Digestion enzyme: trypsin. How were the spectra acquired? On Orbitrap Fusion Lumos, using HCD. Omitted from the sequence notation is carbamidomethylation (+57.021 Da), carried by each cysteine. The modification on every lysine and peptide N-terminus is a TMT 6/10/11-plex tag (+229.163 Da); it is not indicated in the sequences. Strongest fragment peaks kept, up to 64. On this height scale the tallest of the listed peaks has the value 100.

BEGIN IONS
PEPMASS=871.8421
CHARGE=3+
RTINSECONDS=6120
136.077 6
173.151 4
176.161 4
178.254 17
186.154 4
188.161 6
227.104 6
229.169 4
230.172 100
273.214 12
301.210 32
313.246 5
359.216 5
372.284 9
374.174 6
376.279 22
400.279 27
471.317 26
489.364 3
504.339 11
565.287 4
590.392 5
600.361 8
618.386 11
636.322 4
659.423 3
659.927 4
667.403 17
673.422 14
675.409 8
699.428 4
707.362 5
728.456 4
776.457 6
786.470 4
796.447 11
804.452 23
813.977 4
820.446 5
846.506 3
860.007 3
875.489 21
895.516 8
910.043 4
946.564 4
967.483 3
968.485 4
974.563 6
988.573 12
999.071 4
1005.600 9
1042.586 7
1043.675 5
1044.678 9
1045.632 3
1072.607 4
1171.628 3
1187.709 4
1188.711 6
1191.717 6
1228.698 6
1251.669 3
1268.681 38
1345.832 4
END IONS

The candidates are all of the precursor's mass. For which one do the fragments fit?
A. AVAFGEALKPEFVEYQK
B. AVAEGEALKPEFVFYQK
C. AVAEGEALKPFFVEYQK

Answer: A

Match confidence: 99%
Peak labels:
136.08 → immonium Y
227.10 → internal-PE
230.17 → whole tag
273.21 → a(1)
301.21 → b(1)
372.28 → a(2)
374.17 → internal-PEF
376.28 → y(1)
400.28 → b(2)
471.32 → b(3)
504.34 → y(2)
590.39 → a(4)
618.39 → b(4)
667.40 → y(3)
673.42 → b(9)^2
675.41 → b(5)
776.46 → a(6)
786.47 → b(11)^2
796.45 → y(4)
804.45 → b(6)
860.01 → b(12)^2
875.49 → b(7)
895.52 → y(5)
988.57 → b(8)
1042.59 → y(6)
1171.63 → y(7)
1268.68 → y(8)
1345.83 → b(9)